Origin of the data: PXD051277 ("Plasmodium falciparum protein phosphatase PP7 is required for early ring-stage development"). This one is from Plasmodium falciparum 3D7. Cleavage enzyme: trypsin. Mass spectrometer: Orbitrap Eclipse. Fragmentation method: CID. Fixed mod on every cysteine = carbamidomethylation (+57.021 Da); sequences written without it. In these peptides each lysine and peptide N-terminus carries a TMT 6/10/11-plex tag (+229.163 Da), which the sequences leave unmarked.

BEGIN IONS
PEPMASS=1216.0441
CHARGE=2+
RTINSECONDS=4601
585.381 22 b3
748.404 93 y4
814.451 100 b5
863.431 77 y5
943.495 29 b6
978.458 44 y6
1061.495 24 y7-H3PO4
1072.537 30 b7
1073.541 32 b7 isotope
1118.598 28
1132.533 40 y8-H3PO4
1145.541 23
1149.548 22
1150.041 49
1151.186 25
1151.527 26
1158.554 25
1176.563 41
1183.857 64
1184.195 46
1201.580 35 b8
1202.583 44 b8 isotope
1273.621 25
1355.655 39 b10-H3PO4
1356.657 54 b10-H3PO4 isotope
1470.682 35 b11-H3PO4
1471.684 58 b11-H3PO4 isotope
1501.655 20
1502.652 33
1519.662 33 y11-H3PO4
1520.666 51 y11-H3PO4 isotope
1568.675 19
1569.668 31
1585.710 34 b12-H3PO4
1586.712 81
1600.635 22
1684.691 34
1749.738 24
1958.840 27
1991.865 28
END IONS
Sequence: ILENDEEEAT[Phospho]DDNEEK - confident
PTMs: phosphorylation on T10; Monoisotopic mass: 2430.0729 Da; Error: +0.3 ppm; Bonds covered: 8 of 15; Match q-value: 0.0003; Measured neutral mass: 2430.074 Da; Order not fixed by the main ion series: I1-E3, N4-D5, A9-T10, N13-K16